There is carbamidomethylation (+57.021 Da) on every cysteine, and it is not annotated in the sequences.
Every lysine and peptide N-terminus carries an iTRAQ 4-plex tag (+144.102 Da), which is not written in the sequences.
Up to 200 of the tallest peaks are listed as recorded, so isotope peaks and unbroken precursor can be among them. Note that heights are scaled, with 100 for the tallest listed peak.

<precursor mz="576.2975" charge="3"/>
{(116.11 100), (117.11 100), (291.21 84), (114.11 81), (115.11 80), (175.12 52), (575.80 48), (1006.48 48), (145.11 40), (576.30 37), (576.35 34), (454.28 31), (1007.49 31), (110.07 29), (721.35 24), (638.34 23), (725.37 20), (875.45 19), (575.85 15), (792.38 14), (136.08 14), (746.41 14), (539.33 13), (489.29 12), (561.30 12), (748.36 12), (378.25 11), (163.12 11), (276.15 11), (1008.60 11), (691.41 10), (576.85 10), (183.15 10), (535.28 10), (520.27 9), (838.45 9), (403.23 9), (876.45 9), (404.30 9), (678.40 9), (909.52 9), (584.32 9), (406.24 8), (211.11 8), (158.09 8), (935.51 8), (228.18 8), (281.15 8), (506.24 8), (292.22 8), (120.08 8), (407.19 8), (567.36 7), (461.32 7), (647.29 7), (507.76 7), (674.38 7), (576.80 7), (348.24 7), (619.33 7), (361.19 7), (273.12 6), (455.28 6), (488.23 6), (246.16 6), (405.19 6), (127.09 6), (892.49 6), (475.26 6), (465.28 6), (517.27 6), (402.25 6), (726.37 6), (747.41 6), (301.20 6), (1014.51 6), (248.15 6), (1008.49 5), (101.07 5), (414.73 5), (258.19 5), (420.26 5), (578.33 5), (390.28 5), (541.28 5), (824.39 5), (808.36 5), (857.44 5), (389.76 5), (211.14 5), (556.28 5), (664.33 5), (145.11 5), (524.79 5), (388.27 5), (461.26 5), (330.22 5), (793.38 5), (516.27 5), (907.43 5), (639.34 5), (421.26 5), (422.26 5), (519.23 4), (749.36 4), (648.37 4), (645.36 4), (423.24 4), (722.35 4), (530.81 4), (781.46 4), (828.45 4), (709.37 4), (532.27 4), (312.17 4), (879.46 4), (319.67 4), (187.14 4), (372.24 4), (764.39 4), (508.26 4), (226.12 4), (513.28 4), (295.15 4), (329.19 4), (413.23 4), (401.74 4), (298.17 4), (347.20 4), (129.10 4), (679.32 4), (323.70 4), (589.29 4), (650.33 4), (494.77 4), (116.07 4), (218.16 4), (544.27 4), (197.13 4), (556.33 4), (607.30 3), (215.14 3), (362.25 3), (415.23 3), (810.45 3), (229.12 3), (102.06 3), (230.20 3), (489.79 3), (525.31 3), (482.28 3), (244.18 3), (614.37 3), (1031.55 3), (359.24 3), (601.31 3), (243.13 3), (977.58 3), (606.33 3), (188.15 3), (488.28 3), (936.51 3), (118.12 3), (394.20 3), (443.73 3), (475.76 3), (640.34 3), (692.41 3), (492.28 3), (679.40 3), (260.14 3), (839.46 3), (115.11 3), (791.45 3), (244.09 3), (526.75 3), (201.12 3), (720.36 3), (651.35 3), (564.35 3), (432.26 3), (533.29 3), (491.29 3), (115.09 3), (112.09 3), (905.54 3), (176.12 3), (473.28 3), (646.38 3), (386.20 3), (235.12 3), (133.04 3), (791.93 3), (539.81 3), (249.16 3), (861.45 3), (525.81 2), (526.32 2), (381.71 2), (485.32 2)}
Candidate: MMLSGGAPLSPQTHR
P(correct): 0.99
Other contenders: none
PTMs: only the fixed ones; Formula: C70[13C]3H123N22[15N]O21S2; Calculated monoisotopic mass: 1725.8776 Da; Mass error: -4.0 ppm; Share of listed intensity explained: 41%; Cleavages seen: 13 of 14; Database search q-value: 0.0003; Protein's organism: Mus musculus
Fragment assignments: 116.11 tag reporter | 117.11 tag reporter | 114.11 tag reporter | 115.11 tag reporter | 175.12 y1+ | 145.11 intact tag | 576.30 precursor+++ | 110.07 Imm-H | 721.35 b6+ | 638.34 y5+ | 725.37 y6+ | 792.38 b7+ | 276.15 b1+ | 520.27 b3+ | 838.45 y7+ | 158.09 y1-NH3+ | 935.51 y8+ | 407.19 b2+ | 273.12 int. SGGA | 726.37 y6+ 13C | 248.15 a1+ | 101.07 Imm-Q | 541.28 y4+ | 664.33 b5+ | 793.38 b7+ 13C | 639.34 y5+ 13C | 722.35 b6+ 13C | 319.67 y5++ | 764.39 a7+ | 226.12 int. GAP | 295.15 y2-NH3+ | 413.23 y3+ | 298.17 int. PLS | 589.29 b4-H2O+ | 494.77 y9-H2O++ | 607.30 b4+ | 936.51 y8+ 13C | 118.12 tag reporter 13C | 640.34 y5+ 13C2 | 492.28 a3+ | 839.46 y7+ 13C | 115.11 tag reporter | 112.09 Imm-R-NH3 | 176.12 y1+ 13C

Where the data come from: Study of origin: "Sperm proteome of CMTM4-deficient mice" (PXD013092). Sample: Mus musculus. Pooled sperm proteins reduced with DTT, alkylated with iodoacetamide, trypsin digested overnight, iTRAQ labelled; analysed on a Q Exactive. Proteins were proteolysed with trypsin. The mass spectrometer was Q Exactive.